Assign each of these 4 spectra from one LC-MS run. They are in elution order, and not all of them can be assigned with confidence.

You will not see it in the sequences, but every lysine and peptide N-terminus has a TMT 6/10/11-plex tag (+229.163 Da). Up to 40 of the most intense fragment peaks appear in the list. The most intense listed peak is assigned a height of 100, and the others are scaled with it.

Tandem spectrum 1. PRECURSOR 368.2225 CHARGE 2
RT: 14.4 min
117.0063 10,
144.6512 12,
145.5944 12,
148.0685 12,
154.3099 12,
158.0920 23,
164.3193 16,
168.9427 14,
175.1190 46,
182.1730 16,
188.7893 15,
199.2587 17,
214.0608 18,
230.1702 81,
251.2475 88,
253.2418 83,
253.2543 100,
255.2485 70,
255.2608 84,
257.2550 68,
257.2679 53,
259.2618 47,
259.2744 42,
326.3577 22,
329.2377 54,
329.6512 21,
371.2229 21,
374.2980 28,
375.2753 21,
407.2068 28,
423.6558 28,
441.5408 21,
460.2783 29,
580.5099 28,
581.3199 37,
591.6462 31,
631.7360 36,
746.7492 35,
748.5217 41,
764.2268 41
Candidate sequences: unidentified

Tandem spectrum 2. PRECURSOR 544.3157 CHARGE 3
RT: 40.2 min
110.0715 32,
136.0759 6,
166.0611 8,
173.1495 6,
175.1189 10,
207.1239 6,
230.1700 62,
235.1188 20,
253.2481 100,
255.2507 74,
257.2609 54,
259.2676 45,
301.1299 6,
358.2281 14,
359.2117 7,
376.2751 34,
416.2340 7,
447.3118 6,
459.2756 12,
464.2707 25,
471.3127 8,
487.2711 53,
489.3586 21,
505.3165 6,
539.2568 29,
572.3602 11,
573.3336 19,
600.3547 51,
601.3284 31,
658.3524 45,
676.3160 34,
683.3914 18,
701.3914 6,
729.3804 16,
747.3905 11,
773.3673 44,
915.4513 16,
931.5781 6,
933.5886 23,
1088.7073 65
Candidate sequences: {"SFHGAADQVLK": "95%"}
Theoretical neutral mass: 1629.9244 Da
Precursor error: +0.5 ppm
Residues whose order the peaks leave open: S1-F2, A6-D7, Q8-V9
Explained peaks: 376.2751 -> y1, 489.3586 -> y2, 464.2707 -> b2, 601.3284 -> b3, 658.3524 -> b4, 729.3804 -> b5, 915.4513 -> b7, 573.3336 -> a3, 701.3914 -> a5, 110.0715 -> immonium H, 230.1700 -> cleaved tag

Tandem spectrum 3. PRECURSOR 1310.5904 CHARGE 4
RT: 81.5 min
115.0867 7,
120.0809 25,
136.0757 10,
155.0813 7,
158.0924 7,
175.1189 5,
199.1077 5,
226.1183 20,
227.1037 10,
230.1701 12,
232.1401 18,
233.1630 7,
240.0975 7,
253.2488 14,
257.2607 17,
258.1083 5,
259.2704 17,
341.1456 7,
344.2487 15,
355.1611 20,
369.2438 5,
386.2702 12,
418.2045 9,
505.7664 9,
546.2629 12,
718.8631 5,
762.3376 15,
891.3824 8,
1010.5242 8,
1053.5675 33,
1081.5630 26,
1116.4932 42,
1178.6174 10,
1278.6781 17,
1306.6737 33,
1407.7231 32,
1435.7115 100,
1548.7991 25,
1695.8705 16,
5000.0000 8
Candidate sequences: none found

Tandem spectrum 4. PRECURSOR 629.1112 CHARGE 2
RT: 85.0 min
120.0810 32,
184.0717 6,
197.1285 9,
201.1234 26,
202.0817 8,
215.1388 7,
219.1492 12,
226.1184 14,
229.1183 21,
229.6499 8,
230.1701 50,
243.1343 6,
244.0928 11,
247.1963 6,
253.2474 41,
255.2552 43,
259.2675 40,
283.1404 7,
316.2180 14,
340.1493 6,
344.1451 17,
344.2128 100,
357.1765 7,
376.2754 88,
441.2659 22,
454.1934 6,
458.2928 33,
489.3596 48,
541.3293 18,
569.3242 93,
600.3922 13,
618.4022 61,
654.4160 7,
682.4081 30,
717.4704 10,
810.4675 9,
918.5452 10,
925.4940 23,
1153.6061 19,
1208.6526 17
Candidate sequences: not identified

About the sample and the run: Organism of origin: Lathyrus oleraceus subsp. oleraceus. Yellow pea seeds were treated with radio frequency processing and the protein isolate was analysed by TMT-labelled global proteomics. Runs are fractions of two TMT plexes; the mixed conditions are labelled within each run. The sample: material: seed protein isolate. Digested with trypsin. MS instrument: Q Exactive.